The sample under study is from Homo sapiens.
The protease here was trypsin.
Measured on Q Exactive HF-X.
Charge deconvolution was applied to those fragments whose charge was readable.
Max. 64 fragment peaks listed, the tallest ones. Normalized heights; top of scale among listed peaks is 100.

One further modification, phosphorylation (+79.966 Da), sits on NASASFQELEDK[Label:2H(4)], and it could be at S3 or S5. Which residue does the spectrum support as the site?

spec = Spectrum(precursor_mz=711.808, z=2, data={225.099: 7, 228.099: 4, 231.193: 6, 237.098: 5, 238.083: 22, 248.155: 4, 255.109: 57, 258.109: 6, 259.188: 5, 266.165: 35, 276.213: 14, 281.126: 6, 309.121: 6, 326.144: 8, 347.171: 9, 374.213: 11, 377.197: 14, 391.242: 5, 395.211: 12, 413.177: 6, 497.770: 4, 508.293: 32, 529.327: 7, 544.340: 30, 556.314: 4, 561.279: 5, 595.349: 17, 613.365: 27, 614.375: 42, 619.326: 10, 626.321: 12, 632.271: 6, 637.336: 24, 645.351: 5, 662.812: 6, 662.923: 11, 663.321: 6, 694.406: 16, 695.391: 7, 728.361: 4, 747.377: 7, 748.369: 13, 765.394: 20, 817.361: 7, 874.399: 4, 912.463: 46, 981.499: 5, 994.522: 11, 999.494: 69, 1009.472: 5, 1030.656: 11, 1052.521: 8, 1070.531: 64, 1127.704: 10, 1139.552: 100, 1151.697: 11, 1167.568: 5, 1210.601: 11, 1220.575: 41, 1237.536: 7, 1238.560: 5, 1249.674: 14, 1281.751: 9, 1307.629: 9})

Fits S3, not S5: y8 at 999.494 and y9 at 1070.531. S3 bears the modification, and the peptide is NAS[Phospho]ASFQELEDK[Label:2H(4)].

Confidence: very strong, 99%
Peak identities: y10-H3PO4 = 1139.552, y8 = 999.494, y9 = 1070.531, b3-H3PO4 = 255.109, y7 = 912.463, y2 = 266.165, y4 = 508.293, y5 = 637.336, y6 = 765.394, y3-H2O = 377.197, y6-NH3 = 748.369, y3 = 395.211, y11-H3PO4 = 1210.601, y5-H2O = 619.326, y9-H2O = 1052.521, b4-H3PO4 = 326.144, y6-H2O = 747.377, y10 = 1237.536, int QE = 258.109, b5-H3PO4 = 413.177, y10+i = 1238.560, y2-H2O = 248.155